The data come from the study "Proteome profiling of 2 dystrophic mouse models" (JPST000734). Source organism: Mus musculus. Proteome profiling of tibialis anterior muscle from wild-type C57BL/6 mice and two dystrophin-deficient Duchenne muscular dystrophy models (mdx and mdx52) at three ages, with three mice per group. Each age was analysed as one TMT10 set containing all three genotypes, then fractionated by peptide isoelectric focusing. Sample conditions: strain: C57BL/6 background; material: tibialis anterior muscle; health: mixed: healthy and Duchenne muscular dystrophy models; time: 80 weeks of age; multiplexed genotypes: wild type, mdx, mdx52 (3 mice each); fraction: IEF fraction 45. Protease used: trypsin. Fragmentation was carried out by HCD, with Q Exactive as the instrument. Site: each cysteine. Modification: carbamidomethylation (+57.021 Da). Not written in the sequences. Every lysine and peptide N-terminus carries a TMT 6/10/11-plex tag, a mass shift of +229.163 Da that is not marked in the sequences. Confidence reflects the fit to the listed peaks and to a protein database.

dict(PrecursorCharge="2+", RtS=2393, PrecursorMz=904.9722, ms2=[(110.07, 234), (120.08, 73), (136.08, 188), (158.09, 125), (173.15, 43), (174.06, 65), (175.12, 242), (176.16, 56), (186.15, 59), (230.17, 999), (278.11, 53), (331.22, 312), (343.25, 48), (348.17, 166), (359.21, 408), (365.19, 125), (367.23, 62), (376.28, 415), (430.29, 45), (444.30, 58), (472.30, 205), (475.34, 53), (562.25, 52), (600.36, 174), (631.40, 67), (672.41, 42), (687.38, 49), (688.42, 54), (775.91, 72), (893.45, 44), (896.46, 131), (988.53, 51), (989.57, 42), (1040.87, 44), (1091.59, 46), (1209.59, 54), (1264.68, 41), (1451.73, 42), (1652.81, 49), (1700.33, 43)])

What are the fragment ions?
tag ion = 230.17; b1 = 359.21; a1 = 331.22; y1 = 175.12; b2 = 472.30; b3 = 600.36; y2-17 = 348.17; precursor-17^2+ = 896.46; y2 = 365.19; y1-17 = 158.09; a2 = 444.30; y10 = 1209.59; y7 = 893.45

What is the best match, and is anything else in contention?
{"ELQSTQAQLSEW(+3.99)R": "probable"}

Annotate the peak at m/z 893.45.
The peak at m/z 893.45 belongs to y7, i.e. the last 7 residues (AQLSEWR), charge 1+.